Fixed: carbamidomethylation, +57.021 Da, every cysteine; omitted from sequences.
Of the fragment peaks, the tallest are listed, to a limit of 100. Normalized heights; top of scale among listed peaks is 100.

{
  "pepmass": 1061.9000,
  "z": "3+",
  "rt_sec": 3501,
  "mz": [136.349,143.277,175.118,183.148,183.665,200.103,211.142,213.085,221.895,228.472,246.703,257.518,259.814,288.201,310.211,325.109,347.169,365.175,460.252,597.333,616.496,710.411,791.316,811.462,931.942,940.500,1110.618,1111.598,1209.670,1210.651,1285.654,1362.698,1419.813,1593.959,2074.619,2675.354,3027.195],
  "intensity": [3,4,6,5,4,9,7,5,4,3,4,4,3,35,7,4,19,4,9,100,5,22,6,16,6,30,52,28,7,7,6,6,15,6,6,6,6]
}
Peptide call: AQFLIQEEFNKETGQPLVGIETLPPDLR via the M+1 peak (65%); alternatively AQFLIQEEFN[+0.9840]KETGQPLVGIETLPPDLR (10%); alternatively AQFLIQ[+0.9840]EEFNKETGQPLVGIETLPPDLR (5%); alternatively AQFLIQEEFNKETGQ[+0.9840]PLVGIETLPPDLR (5%)
From protein: Ubiquitin carboxyl-terminal hydrolase 25 (USP25, Q9UHP3) | Taxon: Homo sapiens | Neutral mass: 3182.678 Da (M+1 peak)
Assigned peaks (first sequence): y1 at 175.12 | internal PL-CO at 183.15 | b2 at 200.10 | internal PL at 211.14 | internal PD at 213.09 | y2 at 288.20 | internal PLV at 310.21 | b3 at 347.17 | b4 at 460.25 | y5 at 597.33 | y6 at 710.41 | y7 at 811.46 | y8 at 940.50 | y10 at 1110.62 | y11 at 1209.67 | y13 at 1419.81

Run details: Sample organism: Homo sapiens. The digestion used trypsin. Tandem mass spectra were obtained by HCD.